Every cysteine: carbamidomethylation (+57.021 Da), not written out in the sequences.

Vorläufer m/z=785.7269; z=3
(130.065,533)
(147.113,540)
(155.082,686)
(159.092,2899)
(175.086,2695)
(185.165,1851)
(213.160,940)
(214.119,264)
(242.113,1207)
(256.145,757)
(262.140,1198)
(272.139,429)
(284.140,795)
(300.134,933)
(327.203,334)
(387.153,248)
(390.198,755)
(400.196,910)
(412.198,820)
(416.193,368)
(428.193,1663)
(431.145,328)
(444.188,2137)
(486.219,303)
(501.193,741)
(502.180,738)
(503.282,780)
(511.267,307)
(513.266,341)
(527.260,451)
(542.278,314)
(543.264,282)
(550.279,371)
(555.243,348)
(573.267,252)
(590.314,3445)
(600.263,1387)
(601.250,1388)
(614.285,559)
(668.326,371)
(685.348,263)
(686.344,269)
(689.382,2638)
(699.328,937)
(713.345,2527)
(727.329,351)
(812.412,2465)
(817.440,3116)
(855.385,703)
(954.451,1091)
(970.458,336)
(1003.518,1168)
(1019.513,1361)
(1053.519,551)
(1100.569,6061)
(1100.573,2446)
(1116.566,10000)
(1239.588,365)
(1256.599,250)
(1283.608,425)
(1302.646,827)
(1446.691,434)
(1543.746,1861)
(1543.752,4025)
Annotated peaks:
1116.566 → y9
1543.752 → y13
590.314 → y5
817.440 → y7
159.092 → immonium W
689.382 → y6
713.345 → b7
812.412 → b8
185.165 → a2
428.193 → PW[+15.9949]Q internal
1019.513 → y8
242.113 → PGS internal
262.140 → y2
213.160 → b2
300.134 → PW[+15.9949] internal
1302.646 → y10
284.140 → WP internal
503.282 → y4
256.145 → WP-CO internal
390.198 → y3
155.082 → PG internal
1053.519 → b11
147.113 → y1
527.260 → PW[+15.9949]QV internal
1446.691 → y12
272.139 → PW[+15.9949]-CO internal
550.279 → y9-NH3(2+)
1239.588 → b12
513.266 → b5
327.203 → b3
686.344 → y11-H2O(2+)
214.119 → VN internal
685.348 → a7
387.153 → GEEA internal
Best hit: IVNGEEAVPGSWPW[+15.9949]QVSLQDK
Posterior probability: 55%
Also possible: IVNGEEAVPGSWP[+15.9949]WQVSLQDK - 15%; none of these - 30%
The doubt is over which residue is modified.

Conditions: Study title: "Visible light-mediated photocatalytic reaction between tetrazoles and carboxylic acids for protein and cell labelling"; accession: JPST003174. Digested with trypsin. Fragment ions were generated by HCD.